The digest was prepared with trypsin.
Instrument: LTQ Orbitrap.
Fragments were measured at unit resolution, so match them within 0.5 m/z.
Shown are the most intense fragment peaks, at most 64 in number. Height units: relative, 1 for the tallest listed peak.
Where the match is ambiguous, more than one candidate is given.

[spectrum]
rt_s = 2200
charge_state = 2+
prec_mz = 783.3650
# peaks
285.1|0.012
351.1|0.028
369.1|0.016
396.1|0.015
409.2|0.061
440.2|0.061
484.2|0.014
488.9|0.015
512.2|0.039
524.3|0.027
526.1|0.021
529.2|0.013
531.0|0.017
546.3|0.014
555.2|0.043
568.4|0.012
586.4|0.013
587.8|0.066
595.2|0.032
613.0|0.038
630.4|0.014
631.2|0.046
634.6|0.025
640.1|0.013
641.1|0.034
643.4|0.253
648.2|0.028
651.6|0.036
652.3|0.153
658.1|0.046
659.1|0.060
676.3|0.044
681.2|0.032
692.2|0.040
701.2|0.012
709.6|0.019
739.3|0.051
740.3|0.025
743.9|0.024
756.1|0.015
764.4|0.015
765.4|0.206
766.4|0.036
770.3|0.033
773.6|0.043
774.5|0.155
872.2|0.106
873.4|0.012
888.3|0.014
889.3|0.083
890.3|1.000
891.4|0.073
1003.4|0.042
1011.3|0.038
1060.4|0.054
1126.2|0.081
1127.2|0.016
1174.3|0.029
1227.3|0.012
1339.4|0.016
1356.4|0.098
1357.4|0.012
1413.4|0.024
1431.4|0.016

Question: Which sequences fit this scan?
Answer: FDENGLPTHDTEGK(+6.02) - high, 99%

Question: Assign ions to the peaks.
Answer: 440.2: y_4 | 555.2: y_5 | 587.8: y_11^2+ | 643.4: y_12-H2O^2+ | 648.2: a_6 | 652.3: y_12^2+ | 658.1: b_6-H2O | 659.1: b_6-NH3 | 676.3: b_6 | 692.2: y_6 | 774.5: p-H2O^2+ | 872.2: y_8-H2O | 890.3: y_8 | 891.4: y_8 iso1 | 1003.4: y_9 | 1011.3: b_9 | 1060.4: y_10 | 1126.2: b_10 | 1127.2: b_10 iso1 | 1174.3: y_11 | 1356.4: b_12 | 1357.4: b_12 iso1 | 1413.4: b_13

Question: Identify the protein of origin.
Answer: Cysteine--tRNA ligase, cytoplasmic (Cars1, Q9ER72), residues 784 to 797.